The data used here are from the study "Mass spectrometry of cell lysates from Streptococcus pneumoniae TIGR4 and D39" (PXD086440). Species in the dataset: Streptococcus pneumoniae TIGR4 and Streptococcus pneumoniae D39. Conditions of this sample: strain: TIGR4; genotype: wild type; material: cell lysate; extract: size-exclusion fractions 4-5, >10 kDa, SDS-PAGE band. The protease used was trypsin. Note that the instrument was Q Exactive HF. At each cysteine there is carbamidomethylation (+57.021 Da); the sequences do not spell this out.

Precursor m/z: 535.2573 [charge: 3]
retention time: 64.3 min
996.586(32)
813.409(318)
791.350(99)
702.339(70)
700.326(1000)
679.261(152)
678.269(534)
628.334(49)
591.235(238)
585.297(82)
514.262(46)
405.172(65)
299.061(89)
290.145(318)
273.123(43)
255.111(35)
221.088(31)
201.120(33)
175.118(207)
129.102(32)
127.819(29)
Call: DRELADIISGEDDR
Confidence: 99%
Mods: none; Elemental formula: C64H106N20O28; Calculated mass: 1602.7485 Da; Error: +1.0 ppm; Intensity explained: 84%; Backbone bonds with an ion: 9 of 13; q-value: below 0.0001; Protein match: Phospho-2-dehydro-3-deoxyheptonate aldolase (SPD_1510, A0A0H2ZNQ6); Taxon: Streptococcus pneumoniae; Observed mass: 1602.750 Da
Peak labels: 700.326 -> b6, 678.269 -> y6, 813.409 -> b7, 290.145 -> y2, 591.235 -> y5, 175.118 -> y1, 791.350 -> y7, 585.297 -> b5, 405.172 -> y3, 514.262 -> b4, 255.111 -> b2-NH3